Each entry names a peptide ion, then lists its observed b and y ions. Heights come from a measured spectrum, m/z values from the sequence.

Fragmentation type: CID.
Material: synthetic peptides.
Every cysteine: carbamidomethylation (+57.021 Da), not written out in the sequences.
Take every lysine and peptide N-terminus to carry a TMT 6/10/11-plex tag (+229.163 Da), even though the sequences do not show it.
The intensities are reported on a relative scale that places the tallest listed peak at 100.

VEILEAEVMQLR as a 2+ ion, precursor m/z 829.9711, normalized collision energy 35
* 288.203 -> 3.0 "y2",
* 329.239 -> 34.0 "b1",
* 416.262 -> 5.0 "y3",
* 458.281 -> 100.0 "b2",
* 544.792 -> 3.0 "y9++",
* 547.302 -> 17.0 "y4",
* 571.365 -> 67.0 "b3",
* 646.370 -> 73.0 "y5",
* 684.449 -> 62.0 "b4",
* 775.413 -> 22.0 "y6",
* 813.492 -> 82.0 "b5",
* 846.450 -> 79.0 "y7",
* 884.529 -> 37.0 "b6",
* 975.493 -> 63.0 "y8",
* 1013.572 -> 95.0 "b7",
* 1088.577 -> 83.0 "y9",
* 1112.640 -> 48.0 "b8",
* 1201.661 -> 61.0 "y10",
* 1243.681 -> 17.0 "b9",
* 1330.703 -> 77.0 "y11",
* 1371.739 -> 15.0 "b10",
* 1484.823 -> 11.0 "b11"

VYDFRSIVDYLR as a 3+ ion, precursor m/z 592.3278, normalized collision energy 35
* 451.266 -> 13.0 "y3",
* 492.302 -> 1.0 "b2",
* 584.827 -> 100.0 "y9++",
* 607.329 -> 65.0 "b3",
* 662.859 -> 15.0 "b9++",
* 665.362 -> 1.0 "y5",
* 744.390 -> 2.0 "b10++",
* 800.932 -> 3.0 "b11++",
* 865.478 -> 2.0 "y7"

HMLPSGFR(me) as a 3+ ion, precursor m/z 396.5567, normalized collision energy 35
* 189.135 -> 1.0 "y1",
* 249.638 -> 7.0 "b2++",
* 289.158 -> 100.0 "y5++",
* 306.180 -> 44.0 "b3++",
* 345.700 -> 2.0 "y6++",
* 354.707 -> 2.0 "b4++",
* 367.229 -> 5.0 "b1",
* 480.257 -> 6.0 "y4",
* 498.270 -> 20.0 "b2",
* 500.268 -> 2.0 "b7++",
* 577.309 -> 45.0 "y5",
* 611.354 -> 38.0 "b3"

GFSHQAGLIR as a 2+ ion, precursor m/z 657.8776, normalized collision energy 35
* 287.192 -> 21.1 "b1",
* 288.203 -> 5.6 "y2",
* 329.206 -> 4.2 "y6++",
* 393.708 -> 22.5 "b5++",
* 397.735 -> 4.2 "y7++",
* 401.287 -> 5.6 "y3",
* 429.227 -> 19.7 "b6++",
* 434.260 -> 18.3 "b2",
* 441.251 -> 5.6 "y8++",
* 458.309 -> 100.0 "y4",
* 514.280 -> 59.1 "b8++",
* 521.292 -> 21.1 "b3",
* 529.346 -> 28.2 "y5",
* 570.822 -> 12.7 "b9++",
* 786.410 -> 25.3 "b5",
* 794.463 -> 16.9 "y7",
* 857.447 -> 22.5 "b6",
* 881.495 -> 33.8 "y8",
* 914.468 -> 18.3 "b7",
* 1027.552 -> 21.1 "b8",
* 1028.564 -> 16.9 "y9",
* 1140.636 -> 73.2 "b9"